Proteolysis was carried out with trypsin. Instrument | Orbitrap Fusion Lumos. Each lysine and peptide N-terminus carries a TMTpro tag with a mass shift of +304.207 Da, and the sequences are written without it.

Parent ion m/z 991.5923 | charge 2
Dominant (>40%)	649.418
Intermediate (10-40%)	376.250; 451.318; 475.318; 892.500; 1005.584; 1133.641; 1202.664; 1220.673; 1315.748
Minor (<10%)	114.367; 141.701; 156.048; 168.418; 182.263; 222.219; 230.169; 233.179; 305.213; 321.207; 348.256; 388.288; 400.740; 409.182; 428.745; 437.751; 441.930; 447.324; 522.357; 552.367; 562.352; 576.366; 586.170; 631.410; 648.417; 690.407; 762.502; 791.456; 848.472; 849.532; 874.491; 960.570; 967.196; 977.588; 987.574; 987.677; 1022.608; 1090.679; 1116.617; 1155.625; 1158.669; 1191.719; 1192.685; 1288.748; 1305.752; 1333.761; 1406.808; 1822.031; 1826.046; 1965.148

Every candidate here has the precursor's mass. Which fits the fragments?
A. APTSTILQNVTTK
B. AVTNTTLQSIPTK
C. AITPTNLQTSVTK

B

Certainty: 0.99
Matched peaks: {"y1": 451.318, "y2": 552.367, "y3": 649.418, "y4": 762.502, "y5": 849.532, "y6": 977.588, "y7": 1090.679, "y8": 1191.719, "y10": 1406.808, "b1": 376.250, "b2": 475.318, "b3": 576.366, "b4": 690.407, "b5": 791.456, "b6": 892.500, "b7": 1005.584, "b8": 1133.641, "b9": 1220.673, "b10": 1333.761, "y3-H2O": 631.410, "y6-NH3": 960.570, "b6-H2O": 874.491, "b7-H2O": 987.574, "b8-NH3": 1116.617, "b9-H2O": 1202.664, "b10-H2O": 1315.748, "a1": 348.256, "a2": 447.324, "a9": 1192.685, "whole tag": 305.213}